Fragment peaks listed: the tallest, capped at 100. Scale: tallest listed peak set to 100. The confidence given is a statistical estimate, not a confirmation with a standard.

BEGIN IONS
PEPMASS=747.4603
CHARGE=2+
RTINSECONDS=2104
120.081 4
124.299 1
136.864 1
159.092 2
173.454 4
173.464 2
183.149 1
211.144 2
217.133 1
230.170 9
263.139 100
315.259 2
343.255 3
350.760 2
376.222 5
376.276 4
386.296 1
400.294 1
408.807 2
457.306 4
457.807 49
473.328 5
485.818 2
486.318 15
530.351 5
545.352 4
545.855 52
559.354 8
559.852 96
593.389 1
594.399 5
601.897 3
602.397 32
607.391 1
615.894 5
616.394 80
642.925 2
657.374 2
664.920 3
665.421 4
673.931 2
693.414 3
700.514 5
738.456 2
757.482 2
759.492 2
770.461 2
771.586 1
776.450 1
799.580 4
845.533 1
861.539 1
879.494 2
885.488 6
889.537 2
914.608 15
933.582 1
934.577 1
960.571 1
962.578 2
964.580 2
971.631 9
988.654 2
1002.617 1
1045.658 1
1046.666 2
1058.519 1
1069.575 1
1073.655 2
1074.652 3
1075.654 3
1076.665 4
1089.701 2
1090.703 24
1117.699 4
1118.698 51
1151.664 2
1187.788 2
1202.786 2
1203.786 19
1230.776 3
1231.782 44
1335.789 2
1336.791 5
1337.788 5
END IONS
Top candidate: (+229.16)-LK(+229.16)VDGFLPF (99%)
Mods: a TMT 6/10/11-plex tag on the N-terminus and a TMT 6/10/11-plex tag on K2 | Monoisotopic mass: 1492.9059 Da | Error: +0.1 ppm | Share of listed intensity explained: 71% | Cleavages seen: 8 of 8 | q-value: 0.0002 | Protein: Coiled-coil domain-containing protein 188 (CCDC188, H7C350) | Species: Homo sapiens | Order not shown by the fragments: none
Ions assigned: 120.081 -> imm. F | 183.149 -> internal LP-CO | 211.144 -> internal LP | 230.170 -> cleaved tag | 263.139 -> y2 | 315.259 -> a1 | 343.255 -> b1 | 376.222 -> y3 | 457.807 -> b4++ | 486.318 -> b5++ | 559.852 -> b6++ | 607.391 -> b7-H2O++ | 616.394 -> b7++ | 664.920 -> b8++ | 665.421 -> b8++ M+1 | 700.514 -> b2 | 738.456 -> parent-H2O++ | 771.586 -> a3 | 799.580 -> b3 | 914.608 -> b4 | 971.631 -> b5 | 1090.703 -> a6 | 1118.698 -> b6 | 1151.664 -> y8 | 1203.786 -> a7 | 1231.782 -> b7

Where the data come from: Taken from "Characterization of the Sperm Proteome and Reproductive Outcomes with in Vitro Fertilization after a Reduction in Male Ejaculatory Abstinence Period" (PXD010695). This sample is of Homo sapiens origin. Sample details: material: sperm from semen; clinical group: normal. Protease used: trypsin. The fragmentation method was HCD, and the measurements were made on Orbitrap Fusion.